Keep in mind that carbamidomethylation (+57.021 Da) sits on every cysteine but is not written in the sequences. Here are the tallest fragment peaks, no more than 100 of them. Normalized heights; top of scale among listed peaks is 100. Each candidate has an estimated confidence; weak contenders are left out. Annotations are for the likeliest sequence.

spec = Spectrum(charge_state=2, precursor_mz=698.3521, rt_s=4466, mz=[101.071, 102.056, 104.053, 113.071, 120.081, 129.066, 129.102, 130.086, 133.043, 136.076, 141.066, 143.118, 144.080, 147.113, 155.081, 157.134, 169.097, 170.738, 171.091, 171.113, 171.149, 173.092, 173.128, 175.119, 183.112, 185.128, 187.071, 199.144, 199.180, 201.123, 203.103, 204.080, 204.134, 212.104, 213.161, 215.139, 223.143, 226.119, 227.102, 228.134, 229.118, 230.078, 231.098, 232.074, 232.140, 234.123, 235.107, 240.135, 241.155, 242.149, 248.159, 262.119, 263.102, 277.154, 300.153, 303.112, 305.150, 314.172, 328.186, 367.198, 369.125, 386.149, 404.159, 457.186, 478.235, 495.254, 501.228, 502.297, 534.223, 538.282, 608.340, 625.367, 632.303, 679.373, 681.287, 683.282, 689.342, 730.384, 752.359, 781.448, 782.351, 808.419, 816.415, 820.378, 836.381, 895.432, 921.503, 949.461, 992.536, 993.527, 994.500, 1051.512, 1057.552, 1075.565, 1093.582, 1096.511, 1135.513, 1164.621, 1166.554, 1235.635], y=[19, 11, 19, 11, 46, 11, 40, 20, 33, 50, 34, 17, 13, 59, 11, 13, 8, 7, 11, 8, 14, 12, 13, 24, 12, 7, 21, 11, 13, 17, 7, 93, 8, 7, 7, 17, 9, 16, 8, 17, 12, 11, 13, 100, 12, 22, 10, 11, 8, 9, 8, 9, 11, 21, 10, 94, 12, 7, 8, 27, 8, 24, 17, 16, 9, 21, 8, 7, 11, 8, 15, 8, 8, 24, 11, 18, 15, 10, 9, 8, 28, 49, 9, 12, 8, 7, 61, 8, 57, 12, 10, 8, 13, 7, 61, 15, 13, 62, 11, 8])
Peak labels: 147.11 = y1+ +K | 367.20 = y3+ +GY | 495.25 = y4+ +Q | 608.34 = y5+ +L | 679.37 = y6+ +A | 808.42 = y7+ +E | 921.50 = y8+ +L | 992.54 = y9+ +A | 1093.58 = y10+ +T | 1164.62 = y11+ +A | 232.07 = b2+ +CA | 303.11 = b3+ +A | 404.16 = b4+ +T | 129.10 = y1-H2O+ | 130.09 = y1-NH3+ | 478.24 = y4-NH3+ | 1075.57 = y10-H2O+ | 386.15 = b4-H2O+ | 457.19 = b5-H2O+ | 133.04 = a1+ | 204.08 = a2+ | 689.34 = prec-H2O++ | 155.08 = internal-AT-H2O | 157.13 = internal-AL-CO | 173.09 = internal-AT | 185.13 = internal-AL | 242.15 = internal-LQ | 314.17 = internal-ALE | 101.07 = immonium Q | 102.06 = immonium E | 136.08 = immonium Y
Suggested sequence: CAATALEALQGYK
Confidence in the match: confident
Other candidates: none
Molecular formula: C60H98N16O20S | Monoisotopic mass: 1394.6864 Da | Mass error: +2.3 ppm | Backbone bonds with an ion: 10 of 12 | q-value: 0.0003 | Neutral mass: 1394.690 Da | Order taken from the database: C1-A2, G11-Y12

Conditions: Sample species: Marchantia polymorpha. Recorded for this sample: run type: fraction series; material: thallus with rhizoids; pooled conditions: Tak-1, Tak-2, Mpfer-1, Mpmri-1; extract: strong cation exchange fractionation; fraction: SCX fraction 5. Proteolysis was carried out with trypsin. The fragmentation method was HCD, and the measurements were made on Q Exactive Plus.